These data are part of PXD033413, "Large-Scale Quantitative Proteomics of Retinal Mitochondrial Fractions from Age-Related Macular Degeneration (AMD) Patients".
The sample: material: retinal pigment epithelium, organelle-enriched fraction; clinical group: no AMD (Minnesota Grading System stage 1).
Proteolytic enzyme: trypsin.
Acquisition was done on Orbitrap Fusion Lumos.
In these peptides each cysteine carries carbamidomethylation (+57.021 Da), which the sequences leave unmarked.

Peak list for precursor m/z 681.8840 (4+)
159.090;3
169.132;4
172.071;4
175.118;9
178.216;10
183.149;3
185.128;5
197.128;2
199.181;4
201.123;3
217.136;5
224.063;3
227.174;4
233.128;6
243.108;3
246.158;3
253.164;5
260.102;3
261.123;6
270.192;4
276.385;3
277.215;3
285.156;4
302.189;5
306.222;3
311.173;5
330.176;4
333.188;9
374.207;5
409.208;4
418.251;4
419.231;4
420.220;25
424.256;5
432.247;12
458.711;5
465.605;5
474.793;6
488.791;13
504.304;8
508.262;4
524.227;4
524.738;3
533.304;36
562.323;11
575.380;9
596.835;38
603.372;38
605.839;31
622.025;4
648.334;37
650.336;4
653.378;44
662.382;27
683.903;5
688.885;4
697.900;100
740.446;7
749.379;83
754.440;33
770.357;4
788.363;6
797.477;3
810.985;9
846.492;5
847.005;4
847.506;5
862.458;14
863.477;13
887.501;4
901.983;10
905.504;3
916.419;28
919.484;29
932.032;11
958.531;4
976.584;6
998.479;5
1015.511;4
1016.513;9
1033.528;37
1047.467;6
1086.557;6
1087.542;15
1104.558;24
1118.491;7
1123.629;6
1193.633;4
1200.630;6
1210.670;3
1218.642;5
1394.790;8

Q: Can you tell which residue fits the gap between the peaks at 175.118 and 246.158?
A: Gap: 71.040 | Match: alanine (A) | Residue mass: 71.037

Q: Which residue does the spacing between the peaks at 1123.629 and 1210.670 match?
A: For a gap of 87.041, the match is serine (S), with residue mass 87.032.

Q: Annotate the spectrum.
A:
y1 +R	175.118
y2 +A	246.158
y3 +S	333.188
y4 +S	420.220
y5 +L	533.304
y6 +D	648.334
y7 +T	749.379
y8 +L	862.458
y9 +G	919.484
y10 +N	1033.528
y11 +A	1104.558
b2 +LR	270.192
b4 +PH	504.304
b5 +V	603.372
b5^2+	302.189
b7^2+ +PY	432.247
b8^2+ +L	488.791
b9 +F	1123.629
b9^2+	562.323
b10 +S	1210.670
b10^2+	605.839
b11^2+ +L	662.382
b12 +A	1394.790
b12^2+	697.900
b12^3+	465.605
b13^2+ +L	754.440
b14^2+ +L	810.985
b17^2+ +ANG	932.032
y10-H2O	1015.511
y10-H2O^2+	508.262
y11-H2O	1086.557
y11-NH3	1087.542
y12-NH3	1200.630
b2-NH3	253.164
b10-NH3	1193.633
b10-H2O^2+	596.835
b11-H2O^2+	653.378
a5	575.380
VP-CO internal	169.132
NG internal	172.071
LA internal	185.128
VP internal	197.128
LL-CO internal	199.181
SL internal	201.123
LL internal	227.174
PY-CO internal	233.128
ANG internal	243.108
PY internal	261.123
NGL internal	285.156
PYL internal	374.207
FSLA internal	419.231

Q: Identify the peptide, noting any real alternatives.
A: LRPHVPYLFSLALLANGLTDLSSAR
Estimated probability: 0.99
Could also be: none close

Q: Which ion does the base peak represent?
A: m/z 697.900: b12^2+, the first 12 residues (LRPHVPYLFSLA), charge 2+.